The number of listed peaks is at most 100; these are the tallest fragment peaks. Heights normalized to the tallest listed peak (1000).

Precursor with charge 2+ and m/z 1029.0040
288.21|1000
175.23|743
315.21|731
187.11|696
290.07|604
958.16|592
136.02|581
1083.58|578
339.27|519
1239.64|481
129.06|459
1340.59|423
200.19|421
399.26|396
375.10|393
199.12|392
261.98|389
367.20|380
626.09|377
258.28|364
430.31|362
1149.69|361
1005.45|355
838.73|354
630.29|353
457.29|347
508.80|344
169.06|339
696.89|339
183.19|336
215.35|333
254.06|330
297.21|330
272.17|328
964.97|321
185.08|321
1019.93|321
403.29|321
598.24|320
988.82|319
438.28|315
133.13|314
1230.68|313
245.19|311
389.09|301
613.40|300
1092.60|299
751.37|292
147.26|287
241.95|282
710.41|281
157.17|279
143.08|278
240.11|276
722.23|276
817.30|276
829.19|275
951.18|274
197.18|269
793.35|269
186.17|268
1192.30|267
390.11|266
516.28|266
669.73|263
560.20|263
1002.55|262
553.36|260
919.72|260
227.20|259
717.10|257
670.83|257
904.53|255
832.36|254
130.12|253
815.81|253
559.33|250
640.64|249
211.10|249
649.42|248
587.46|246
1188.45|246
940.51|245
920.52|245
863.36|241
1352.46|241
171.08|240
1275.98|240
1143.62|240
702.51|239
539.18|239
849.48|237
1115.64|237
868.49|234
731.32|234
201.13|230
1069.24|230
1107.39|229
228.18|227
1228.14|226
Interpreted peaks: 136.02 (Imm-Y); 157.17 (y1-18); 175.23 (y1); 187.11 (a2); 197.18 (b2-18); 215.35 (b2); 288.21 (y2); 375.10 (b3); 403.29 (y3); 587.46 (y5); 702.51 (y6); 717.10 (b6); 832.36 (y7-17); 849.48 (y7); 1019.93 (precursor-18^2); 1083.58 (y9); 1239.64 (y11); 1340.59 (y12)
Match: TIC(+57.02)EVNTGVYAFDIADLR
Confidence: 99%
Modifications: carbamidomethylation on C3; Chemical formula: C90H141N23O30S; Calculated monoisotopic mass: 2055.9935 Da; Error: -0.0 ppm; Intensity explained: 23%; Protein: Bifunctional protein GlmU (glmU, A0R3C7); Protein positions: 176-193; Protein's organism: Mycolicibacterium smegmatis

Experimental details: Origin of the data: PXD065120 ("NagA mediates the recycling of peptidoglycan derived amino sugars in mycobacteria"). Organism(s): Mycolicibacterium smegmatis. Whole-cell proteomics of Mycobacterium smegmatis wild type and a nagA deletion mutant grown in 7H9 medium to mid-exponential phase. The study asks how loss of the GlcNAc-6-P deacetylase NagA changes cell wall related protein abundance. Recorded for this sample: material: whole cells; medium: Middlebrook 7H9; time: mid-exponential phase (OD600 0.8); genotype: nagA deletion mutant. Proteins were cut into peptides with trypsin. Mass spectrometer: Orbitrap Fusion. Fragment m/z values are accurate only to about 0.5.